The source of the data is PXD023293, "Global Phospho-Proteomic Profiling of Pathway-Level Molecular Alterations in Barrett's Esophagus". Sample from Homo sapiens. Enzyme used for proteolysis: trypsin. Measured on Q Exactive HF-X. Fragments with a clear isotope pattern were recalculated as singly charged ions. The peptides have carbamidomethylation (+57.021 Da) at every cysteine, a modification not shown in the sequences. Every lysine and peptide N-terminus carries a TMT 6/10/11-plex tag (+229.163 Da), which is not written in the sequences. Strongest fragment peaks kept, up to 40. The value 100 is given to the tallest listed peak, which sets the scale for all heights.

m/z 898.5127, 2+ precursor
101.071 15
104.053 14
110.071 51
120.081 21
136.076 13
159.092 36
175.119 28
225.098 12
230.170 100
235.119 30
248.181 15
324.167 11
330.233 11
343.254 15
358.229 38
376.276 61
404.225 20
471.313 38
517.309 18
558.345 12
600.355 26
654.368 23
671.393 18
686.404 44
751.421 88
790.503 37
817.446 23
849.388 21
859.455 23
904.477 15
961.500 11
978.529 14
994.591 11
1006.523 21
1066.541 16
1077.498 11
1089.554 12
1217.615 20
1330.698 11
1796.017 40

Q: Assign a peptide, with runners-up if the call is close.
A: QIEAMGFPAFVK, probability 99%

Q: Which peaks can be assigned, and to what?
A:
101.071: Imm-Q
104.053: Imm-M
120.081: Imm-F
230.170: intact tag
330.233: a1
358.229: b1
376.276: y1
471.313: b2
600.355: b3
654.368: b4-NH3
671.393: b4
790.503: y5
859.455: b6
978.529: a7
994.591: y7
1006.523: b7
1796.017: parent

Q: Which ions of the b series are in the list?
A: b1, b2, b3, b4, b6 and b7.

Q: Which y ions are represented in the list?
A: y1, y5 and y7.